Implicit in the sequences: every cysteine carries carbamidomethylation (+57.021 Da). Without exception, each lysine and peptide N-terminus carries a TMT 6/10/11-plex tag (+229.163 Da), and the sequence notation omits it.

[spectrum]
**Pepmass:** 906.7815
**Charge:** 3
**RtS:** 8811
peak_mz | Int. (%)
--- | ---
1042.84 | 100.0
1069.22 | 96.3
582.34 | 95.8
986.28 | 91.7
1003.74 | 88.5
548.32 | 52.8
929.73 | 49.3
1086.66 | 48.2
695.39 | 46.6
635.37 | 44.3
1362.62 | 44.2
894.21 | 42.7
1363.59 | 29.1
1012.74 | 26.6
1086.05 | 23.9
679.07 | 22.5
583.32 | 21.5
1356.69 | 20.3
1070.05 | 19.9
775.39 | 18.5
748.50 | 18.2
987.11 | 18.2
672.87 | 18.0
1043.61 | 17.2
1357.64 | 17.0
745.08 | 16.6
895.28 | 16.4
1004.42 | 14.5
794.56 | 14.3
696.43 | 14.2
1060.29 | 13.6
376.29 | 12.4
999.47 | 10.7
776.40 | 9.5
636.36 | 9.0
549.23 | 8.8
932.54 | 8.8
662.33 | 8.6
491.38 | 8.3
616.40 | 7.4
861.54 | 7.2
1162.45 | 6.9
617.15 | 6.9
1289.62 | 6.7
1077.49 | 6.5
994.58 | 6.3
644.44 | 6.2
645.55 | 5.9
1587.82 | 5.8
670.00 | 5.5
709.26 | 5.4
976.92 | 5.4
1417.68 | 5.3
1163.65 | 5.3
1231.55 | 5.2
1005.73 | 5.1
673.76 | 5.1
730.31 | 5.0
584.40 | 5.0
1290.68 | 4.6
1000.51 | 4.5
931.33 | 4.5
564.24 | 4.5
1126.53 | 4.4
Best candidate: EDGSFSFYSLPSGGYTVIPFYR - very likely
Mods: only the fixed ones
Elemental formula: C126[13C]4H181N26[15N]O37
Calculated monoisotopic mass: 2717.3216 Da
Matched intensity: 43%
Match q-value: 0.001
Observed mass: 2717.323 Da
Assigned peaks: [(564.24, "y4-H2O"), (582.34, "y4"), (583.32, "y4 M+1"), (670.00, "y12-H2O^2"), (679.07, "y12^2"), (695.39, "y5"), (696.43, "y5 M+1"), (730.31, "b11^2"), (794.56, "y6"), (999.47, "b7"), (1000.51, "b7 M+1"), (1003.74, "b17-H2O^2"), (1012.74, "b17^2"), (1060.29, "b18-H2O^2"), (1069.22, "b18^2"), (1162.45, "b8"), (1163.65, "b8 M+1"), (1231.55, "b9-H2O"), (1356.69, "y12"), (1357.64, "y12 M+1"), (1362.62, "b10"), (1363.59, "b10 M+1")]

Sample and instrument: Sample source (organism): Homo sapiens. Recorded for this sample: fraction: 17. Digestion protease: trypsin. Instrument: Orbitrap Fusion Lumos, CID. Low-resolution MS/MS; allow 0.5 m/z on fragment masses.